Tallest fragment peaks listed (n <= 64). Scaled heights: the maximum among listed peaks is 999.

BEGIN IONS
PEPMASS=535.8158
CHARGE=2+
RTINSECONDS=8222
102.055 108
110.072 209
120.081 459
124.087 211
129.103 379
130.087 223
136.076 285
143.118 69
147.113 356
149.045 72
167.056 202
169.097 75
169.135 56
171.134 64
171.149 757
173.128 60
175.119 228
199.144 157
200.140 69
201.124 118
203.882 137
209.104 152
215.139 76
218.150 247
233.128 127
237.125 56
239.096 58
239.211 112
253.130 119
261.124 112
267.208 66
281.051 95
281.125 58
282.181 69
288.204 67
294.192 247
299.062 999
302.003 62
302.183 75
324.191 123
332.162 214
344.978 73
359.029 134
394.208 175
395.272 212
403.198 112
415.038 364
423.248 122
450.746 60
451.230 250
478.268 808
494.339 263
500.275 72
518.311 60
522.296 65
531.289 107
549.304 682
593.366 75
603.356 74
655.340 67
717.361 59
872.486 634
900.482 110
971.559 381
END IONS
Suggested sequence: VVD(-18.01)LLAPYAK
Match probability: 85%
Competing matches: something else - 15%
Mods: dehydration on D3
Chemical formula: C52H83N11O13
Calculated mass: 1069.6172 Da
Mass error: -0.1 ppm
Matched intensity: 46%
Bond coverage: 6 of 9
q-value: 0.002
Organism: Homo sapiens
Precursor neutral mass: 1069.617 Da
Annotation: y1-H2O 129.103 | y1-NH3 130.087 | imm(Y) 136.076 | y1 147.113 | a2 171.149 | b2 199.144 | y2-H2O 200.140 | y2-NH3 201.124 | y2 218.150 | internal LAP 282.181 | internal D(-18.01)LL 324.191 | internal APY 332.162 | internal APYA 403.198 | y4 478.268 | y5 549.304 | b6 593.366 | y8 872.486 | y9 971.559

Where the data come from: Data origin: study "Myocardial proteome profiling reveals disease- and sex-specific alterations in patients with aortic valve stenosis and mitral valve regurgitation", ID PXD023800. Source organism: Homo sapiens. Experimental condition: run type: pooled QC; method: Q Exactive HF-X, label-free data-dependent acquisition, unfractionated. Digestion was done with trypsin. Fragmentation was done with HCD.